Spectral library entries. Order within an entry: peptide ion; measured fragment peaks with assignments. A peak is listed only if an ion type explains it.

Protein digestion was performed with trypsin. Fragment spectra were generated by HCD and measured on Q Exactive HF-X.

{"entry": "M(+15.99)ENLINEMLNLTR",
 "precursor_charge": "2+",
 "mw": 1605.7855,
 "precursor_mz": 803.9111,
 "Mz": [277.089, 391.133, 476.224, 504.219, 616.385, 747.427, 876.472, 990.516, 1103.601, 1216.683, 1330.736],
 "rel_int": [48, 51, 15, 56, 18, 23, 20, 100, 64, 25, 20],
 "ion": ["b2", "b3", "a4", "b4", "y5", "y6", "y7", "y8", "y9", "y10", "y11"]}
Reliability: 99%

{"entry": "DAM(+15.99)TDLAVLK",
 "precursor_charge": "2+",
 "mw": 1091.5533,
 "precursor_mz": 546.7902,
 "Mz": [129.104, 130.088, 147.115, 159.079, 171.115, 187.074, 260.200, 270.112, 334.111, 359.271, 371.233, 401.208, 430.308, 444.754, 514.790, 543.393, 658.423, 759.471, 842.506, 906.510],
 "rel_int": [60, 41, 91, 100, 18, 61, 76, 19, 30, 28, 17, 22, 28, 32, 16, 30, 48, 95, 23, 23],
 "ion": ["y1-H2O", "y1-NH3", "y1", "a2", "internal-AV", "b2", "y2", "b3-CH4SO", "b3", "y3", "y7-H2O 2+", "internal-TDLA", "y4", "y8-H2O 2+", "parent-CH4SO 2+", "y5", "y6", "y7", "y8-CH4SO", "y8"]}
Reliability: 99%

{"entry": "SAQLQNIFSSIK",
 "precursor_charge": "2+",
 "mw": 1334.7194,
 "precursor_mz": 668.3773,
 "Mz": [101.073, 120.082, 129.104, 130.088, 131.083, 147.115, 159.079, 200.106, 214.158, 242.153, 260.200, 287.139, 347.233, 400.222, 434.266, 580.333, 581.337, 659.369, 694.425, 808.466, 919.500, 936.527, 1049.612],
 "rel_int": [100, 38, 48, 19, 40, 46, 47, 10, 12, 13, 18, 68, 34, 17, 32, 38, 51, 12, 17, 53, 22, 62, 58],
 "ion": ["immonium Q", "immonium F", "y1-H2O", "y1-NH3", "a2", "y1", "b2", "internal-AQ", "internal-QL-CO", "internal-QL", "y2", "b3", "y3", "b4", "y4", "y10-H2O 2+", "y5", "parent-H2O 2+", "y6", "y7", "y8-NH3", "y8", "y9"]}
Reliability: 99%

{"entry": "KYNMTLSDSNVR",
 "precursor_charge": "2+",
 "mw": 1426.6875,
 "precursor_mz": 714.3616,
 "Mz": [175.121, 292.169, 389.187, 475.269, 677.332, 705.358, 705.849, 790.415, 891.466, 1022.507, 1136.553, 1299.620],
 "rel_int": [26, 34, 24, 60, 63, 50, 67, 60, 90, 51, 100, 71],
 "ion": ["y1", "b2", "b3-NH3", "y4", "y6", "parent-H2O 2+", "parent-NH3 2+", "y7", "y8", "y9", "y10", "y11"]}
Reliability: 99%